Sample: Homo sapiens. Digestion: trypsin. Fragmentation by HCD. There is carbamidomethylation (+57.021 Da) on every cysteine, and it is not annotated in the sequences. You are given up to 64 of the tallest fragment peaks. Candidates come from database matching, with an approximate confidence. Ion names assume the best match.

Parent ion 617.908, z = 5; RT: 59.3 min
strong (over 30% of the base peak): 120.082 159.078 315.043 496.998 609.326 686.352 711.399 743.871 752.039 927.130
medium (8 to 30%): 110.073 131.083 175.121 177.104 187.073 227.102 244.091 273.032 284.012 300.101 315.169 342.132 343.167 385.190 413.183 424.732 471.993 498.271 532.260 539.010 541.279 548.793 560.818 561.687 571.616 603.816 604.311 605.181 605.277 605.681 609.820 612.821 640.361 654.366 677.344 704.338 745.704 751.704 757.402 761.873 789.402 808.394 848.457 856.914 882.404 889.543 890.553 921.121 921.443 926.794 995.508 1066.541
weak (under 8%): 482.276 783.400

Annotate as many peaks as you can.
* 175.12 = y1 +R
* 640.36 = y5
* 711.40 = y6 +A
* 848.46 = y7 +H
* 424.73 = y7 2+
* 498.27 = y8 2+ +F
* 548.79 = y9 2+ +T
* 612.82 = y10 2+ +Q
* 686.35 = y11 2+ +F
* 743.87 = y12 2+ +D
* 808.39 = y13 2+ +E
* 856.91 = y14 2+ +P
* 571.62 = y14 3+
* 751.70 = y19 3+
* 789.40 = y20 3+ +L
* 159.08 = b2 +TG
* 603.82 = y10-H2O 2+
* 604.31 = y10-NH3 2+
* 131.08 = a2
* 342.13 = internal PED
* 110.07 = imm. H
* 120.08 = imm. F
* 752.04 = y19 3+ M+1

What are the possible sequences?
TGFDWLLSRPEAPEDFQTFHASLQHR
Reliability: very strong, 99%
Could also be: none

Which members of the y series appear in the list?
y1, y5, y6, y7, y8, y9, y10, y11, y12, y13, y14, y19 and y20.

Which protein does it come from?
Archaemetzincin-1 (AMZ1, Q400G9), residues 62 to 87.

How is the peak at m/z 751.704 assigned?
m/z 751.704 is due to y19 3+, that is, the last 19 residues (SRPEAPEDFQTFHASLQHR), charge 3+.

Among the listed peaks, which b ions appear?
b2.